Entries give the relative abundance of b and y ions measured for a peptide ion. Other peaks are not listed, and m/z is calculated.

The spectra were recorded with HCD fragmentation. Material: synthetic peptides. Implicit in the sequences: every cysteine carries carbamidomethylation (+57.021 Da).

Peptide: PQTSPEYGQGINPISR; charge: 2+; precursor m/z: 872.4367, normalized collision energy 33
175.119:10% y1 | 226.119:68% b2 | 262.151:7% y2 |
327.166:27% b3 | 375.235:2% y3 | 414.198:15% b4 |
472.288:24% y4 | 511.251:1% b5 | 586.331:15% y5 |
640.294:3% b6 | 665.841:7% y12^2 | 699.415:2% y6 |
709.357:1% y13^2 | 756.436:19% y7 | 803.357:1% b7 |
860.378:2% b8 | 884.495:8% y8 | 941.516:38% y9 |
988.437:1% b9 | 1104.580:29% y10 | 1158.543:1% b11 |
1233.622:11% y11 | 1272.585:2% b12 | 1330.675:100% y12 |
1417.707:29% y13 | 1482.722:1% b14 | 1518.755:48% y14 |
1646.813:3% y15

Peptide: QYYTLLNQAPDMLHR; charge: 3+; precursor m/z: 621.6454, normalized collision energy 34
156.593:1% y2^2 | 175.119:10% y1 | 278.655:1% y4^2 |
292.129:4% b2 | 312.178:6% y2 | 336.168:1% y5^2 |
384.695:15% y6^2 | 420.213:2% y7^2 | 425.262:5% y3 |
455.193:2% b3 | 484.243:1% y8^2 | 541.264:2% y9^2 |
556.240:2% b4 | 556.302:25% y4 | 597.806:1% y10^2 |
654.348:1% y11^2 | 669.324:6% b5 | 671.329:12% y5 |
704.872:1% y12^2 | 768.382:100% y6 | 782.408:4% b6 |
786.404:1% y13^2 | 839.419:24% y7 | 896.451:1% b7 |
967.478:7% y8 | 1024.510:1% b8 | 1081.521:10% y9 |
1095.547:1% b9 | 1194.605:3% y10 | 1307.689:1% y11

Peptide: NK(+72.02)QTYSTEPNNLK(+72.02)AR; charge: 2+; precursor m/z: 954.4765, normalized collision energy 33
175.119:11% y1 | 246.156:11% y2 | 315.166:68% b2 |
442.751:1% y7^2 | 443.225:23% b3 | 446.272:13% y3 |
544.273:9% b4 | 559.356:6% y4 | 561.259:2% b9^2 |
673.399:4% y5 | 787.442:3% y6 | 884.495:100% y7 |
1013.537:23% y8 | 1114.585:32% y9 | 1201.617:62% y10 |
1364.680:37% y11 | 1465.728:42% y12 | 1593.787:23% y13

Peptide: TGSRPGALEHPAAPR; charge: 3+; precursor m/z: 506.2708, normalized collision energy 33
159.076:1% b2 | 175.119:7% y1 | 256.153:27% y5^2 |
272.172:3% y2 | 314.164:1% b7^2 | 324.682:8% y6^2 |
343.209:6% y3 | 402.210:6% b4 | 414.246:16% y4 |
435.227:2% b9^2 | 503.757:15% b10^2 | 511.299:100% y5 |
558.301:5% y11^2 | 587.802:2% b12^2 | 623.320:1% b13^2 |
627.321:9% b7 | 648.358:6% y6 | 679.868:1% y13^2 |
708.379:3% y14^2 | 740.405:11% b8 | 777.400:2% y7 |
869.448:56% b9 | 1006.506:13% b10

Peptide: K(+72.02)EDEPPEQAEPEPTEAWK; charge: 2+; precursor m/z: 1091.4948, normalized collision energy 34
330.166:39% b2 | 445.193:51% b3 | 731.372:53% y6 |
804.881:100% y14^2 | 957.468:90% y8 | 1451.617:36% b12 |
1511.701:36% y13 | 1608.754:46% y14

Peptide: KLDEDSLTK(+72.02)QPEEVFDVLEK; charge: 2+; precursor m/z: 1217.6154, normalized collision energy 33
147.113:23% y1 | 276.155:31% y2 | 357.213:22% b3 |
389.239:35% y3 | 486.256:18% b4 | 488.308:29% y4 |
601.283:33% b5 | 603.335:18% y5 | 750.403:30% y6 |
801.399:28% b7 | 849.472:15% y7 | 1102.563:33% b9 |
1204.610:100% y10 | 1230.621:69% b10 | 1633.832:15% y13

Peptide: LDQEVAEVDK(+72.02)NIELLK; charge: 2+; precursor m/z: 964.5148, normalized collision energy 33
147.113:40% y1 | 229.118:81% b2 | 260.197:32% y2 |
357.177:100% b3 | 373.281:28% y3 | 486.219:50% b4 |
502.324:31% y4 | 585.288:27% b5 | 1044.594:31% y8 |
1272.705:28% y10

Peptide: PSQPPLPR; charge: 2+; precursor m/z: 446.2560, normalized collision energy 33
175.119:9% y1 | 185.092:7% b2 | 241.658:3% y4^2 |
272.172:10% y2 | 290.184:11% y5^2 | 313.151:4% b3 |
410.203:1% b4 | 482.309:26% y4 | 579.361:100% y5 |
707.420:11% y6 | 794.452:35% y7